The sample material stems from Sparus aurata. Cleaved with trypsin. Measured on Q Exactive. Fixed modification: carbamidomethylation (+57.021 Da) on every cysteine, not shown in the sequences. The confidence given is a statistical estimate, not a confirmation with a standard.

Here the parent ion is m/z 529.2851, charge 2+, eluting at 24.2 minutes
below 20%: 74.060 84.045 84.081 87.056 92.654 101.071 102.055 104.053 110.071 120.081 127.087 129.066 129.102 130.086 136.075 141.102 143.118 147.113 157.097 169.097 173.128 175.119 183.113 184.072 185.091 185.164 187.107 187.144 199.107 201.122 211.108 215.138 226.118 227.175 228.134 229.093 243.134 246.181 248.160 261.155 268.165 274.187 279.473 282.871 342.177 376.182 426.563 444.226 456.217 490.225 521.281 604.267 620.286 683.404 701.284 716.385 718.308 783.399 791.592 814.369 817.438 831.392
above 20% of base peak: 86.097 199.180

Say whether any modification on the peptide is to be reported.
No.

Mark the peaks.
m/z 147.113: y(1) +K
m/z 261.155: y(2) +N
m/z 376.182: y(3) +D
m/z 490.225: y(4) +N
m/z 604.267: y(5) +N
m/z 718.308: y(6) +N
m/z 831.392: y(7) +I
m/z 227.175: b(2) +LI
m/z 129.102: y(1)-H2O
m/z 130.086: y(1)-NH3
m/z 701.284: y(6)-NH3
m/z 814.369: y(7)-NH3
m/z 199.180: a(2)
m/z 228.134: int(IN)
m/z 229.093: int(NN)
m/z 342.177: int(INN)
m/z 456.217: int(INNN)
m/z 84.081: imm. K-NH3
m/z 86.097: imm. L/I
m/z 87.056: imm. N

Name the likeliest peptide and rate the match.
- LIINNNDNK 99%

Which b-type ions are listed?
b2.

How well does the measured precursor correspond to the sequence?
Using the theoretical m/z of 529.2855, one obtains an error of -0.7 ppm.

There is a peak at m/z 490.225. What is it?
m/z 490.225, ion y(4), the last 4 residues (NDNK), charge 1+.

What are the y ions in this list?
y1, y2, y3, y4, y5, y6 and y7.